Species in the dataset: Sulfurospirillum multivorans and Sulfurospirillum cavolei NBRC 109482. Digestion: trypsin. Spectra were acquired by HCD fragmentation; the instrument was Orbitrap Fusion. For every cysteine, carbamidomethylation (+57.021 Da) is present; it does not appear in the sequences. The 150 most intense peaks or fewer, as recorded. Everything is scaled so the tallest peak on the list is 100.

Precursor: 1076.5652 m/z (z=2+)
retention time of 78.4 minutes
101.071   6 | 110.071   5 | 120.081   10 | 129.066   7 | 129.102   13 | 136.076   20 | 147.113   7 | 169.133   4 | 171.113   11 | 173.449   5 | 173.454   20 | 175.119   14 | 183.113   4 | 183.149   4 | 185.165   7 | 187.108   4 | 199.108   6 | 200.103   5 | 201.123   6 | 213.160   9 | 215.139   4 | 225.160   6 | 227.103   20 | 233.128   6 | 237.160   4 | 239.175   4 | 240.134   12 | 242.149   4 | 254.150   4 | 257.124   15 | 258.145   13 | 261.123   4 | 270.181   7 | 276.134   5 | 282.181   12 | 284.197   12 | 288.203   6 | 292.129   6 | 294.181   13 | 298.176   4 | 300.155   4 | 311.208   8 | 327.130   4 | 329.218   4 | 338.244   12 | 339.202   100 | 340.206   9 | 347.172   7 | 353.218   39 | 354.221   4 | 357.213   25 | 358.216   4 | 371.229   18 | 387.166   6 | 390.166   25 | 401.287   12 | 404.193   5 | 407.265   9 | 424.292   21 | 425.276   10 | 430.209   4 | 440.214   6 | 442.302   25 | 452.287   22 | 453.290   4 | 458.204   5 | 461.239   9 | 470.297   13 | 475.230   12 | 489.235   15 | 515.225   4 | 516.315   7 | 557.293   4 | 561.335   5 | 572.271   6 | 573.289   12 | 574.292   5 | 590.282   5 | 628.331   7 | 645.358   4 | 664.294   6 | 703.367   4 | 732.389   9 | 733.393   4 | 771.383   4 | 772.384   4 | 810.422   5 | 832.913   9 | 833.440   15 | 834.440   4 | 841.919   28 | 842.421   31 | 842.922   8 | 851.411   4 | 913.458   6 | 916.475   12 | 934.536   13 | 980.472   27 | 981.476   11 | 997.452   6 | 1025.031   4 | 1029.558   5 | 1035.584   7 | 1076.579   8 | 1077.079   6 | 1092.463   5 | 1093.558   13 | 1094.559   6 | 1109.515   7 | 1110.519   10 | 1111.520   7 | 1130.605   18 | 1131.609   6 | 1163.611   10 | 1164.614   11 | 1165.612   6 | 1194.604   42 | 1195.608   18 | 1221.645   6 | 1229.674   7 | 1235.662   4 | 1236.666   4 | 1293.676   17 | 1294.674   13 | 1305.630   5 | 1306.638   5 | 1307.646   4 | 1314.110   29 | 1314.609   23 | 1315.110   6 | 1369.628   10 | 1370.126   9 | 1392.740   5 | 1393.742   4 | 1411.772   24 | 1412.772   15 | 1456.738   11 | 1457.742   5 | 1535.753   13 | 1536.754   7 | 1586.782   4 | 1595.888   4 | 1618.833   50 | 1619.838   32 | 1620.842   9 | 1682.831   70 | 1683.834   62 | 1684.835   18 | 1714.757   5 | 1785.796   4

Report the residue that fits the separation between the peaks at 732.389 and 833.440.
Observed difference: 101.051. Matching residue: threonine (T). Residue mass: 101.048.

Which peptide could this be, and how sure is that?
1. LGLSVPEYVTIM[Oxidation]TSEDIIR - 99%

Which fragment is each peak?
ion	m/z
y14	1682.831
y14 13C	1683.834
y14-CH4SO	1618.833
y10	1194.604
b4-H2O	353.218
y14-CH4SO 13C	1619.838
y14(2+) 13C	842.421
y14(2+)	841.919
y8	980.472
a5	442.302
int(PEY)	390.166
int(GLSV)	357.213
b5-H2O	452.287
immonium Y	136.076
b4	371.229
y10-CH4SO	1130.605
y10 13C	1195.608
y14 13C2	1684.835
y11	1293.676
y7	833.440
int(VPEY)	489.235
y1	175.119
b5	470.297
y9	1093.558
y11 13C	1294.674
int(GLS)	258.145
b3	284.197
y3	401.287
int(GLS-H2O)	240.134
y8-CH4SO	916.475
y12	1456.738
y8 13C	981.476
b2	171.113
y6	732.389
y14-CH4SO 13C2	1620.842
y14-H2O(2+)	832.913
y14(2+) 13C2	842.922
y4	516.315
y5-NH3	628.331
y11-CH4SO	1229.674
y2	288.203
y10-CH4SO 13C	1131.609
y9 13C	1094.559
int(PEYVT)	590.282
y12-CH4SO	1392.740
y9-CH4SO	1029.558
y12 13C	1457.742
b4-H2O 13C	354.221
y7 13C	834.440
y5	645.358
int(PEYVTI)	703.367
y12-CH4SO 13C	1393.742
b5-H2O 13C	453.290
y6 13C	733.393
int(GLSV) 13C	358.216
Apparently also in the isolation window: SEYTIKEPGVYQFYVDPVPYFEPAEEK, charge 3, m/z 1075.52; its peaks: y1 147.113, y5 573.289, b7 851.411, y9 1109.515, y11 1305.630